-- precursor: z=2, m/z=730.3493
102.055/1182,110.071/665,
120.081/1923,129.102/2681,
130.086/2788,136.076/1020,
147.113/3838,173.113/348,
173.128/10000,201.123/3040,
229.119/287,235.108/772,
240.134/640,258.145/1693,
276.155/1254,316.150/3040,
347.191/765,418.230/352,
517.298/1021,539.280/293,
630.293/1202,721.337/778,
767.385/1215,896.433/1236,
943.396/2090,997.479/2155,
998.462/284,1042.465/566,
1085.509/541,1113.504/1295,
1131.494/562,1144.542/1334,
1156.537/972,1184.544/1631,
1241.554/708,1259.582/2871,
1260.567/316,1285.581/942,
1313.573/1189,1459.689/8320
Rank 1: SLDFTELDVAAEK + a sodium ion in place of a proton (+21.982 Da) (site open) (prob. 90%)
Neutral mass: 1458.684 Da
Fragment annotation:
102.055/1182 (Imm-E),110.071/665 (?),
120.081/1923 (Imm-F),129.102/2681 (y1-H2O),
130.086/2788 (y1-NH3),136.076/1020 (?),
147.113/3838 (y1),173.113/348 (?),
173.128/10000 (a2),201.123/3040 (b2),
229.119/287 (internal-LD),235.108/772 (?),
240.134/640 (?),258.145/1693 (y2-H2O),
276.155/1254 (y2),316.150/3040 (b3),
347.191/765 (y3),418.230/352 (y4),
517.298/1021 (y5),539.280/293 (?),
630.293/1202 (y11²⁺),721.337/778 (prec-H2O²⁺),
767.385/1215 (y7),896.433/1236 (y8),
943.396/2090 (b8),997.479/2155 (y9),
998.462/284 (?),1042.465/566 (b9),
1085.509/541 (a10),1113.504/1295 (b10),
1131.494/562 (?),1144.542/1334 (y10),
1156.537/972 (?),1184.544/1631 (b11),
1241.554/708 (y11-H2O),1259.582/2871 (y11),
1260.567/316 (?),1285.581/942 (?),
1313.573/1189 (b12),1459.689/8320 (prec)

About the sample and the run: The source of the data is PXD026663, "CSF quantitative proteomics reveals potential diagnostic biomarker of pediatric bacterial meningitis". Sample species: Homo sapiens. Sample conditions: material: cerebrospinal fluid. Digestion was done with trypsin. Mass spectrometer: Q Exactive. Fragments with a clear isotope pattern were recalculated as singly charged ions.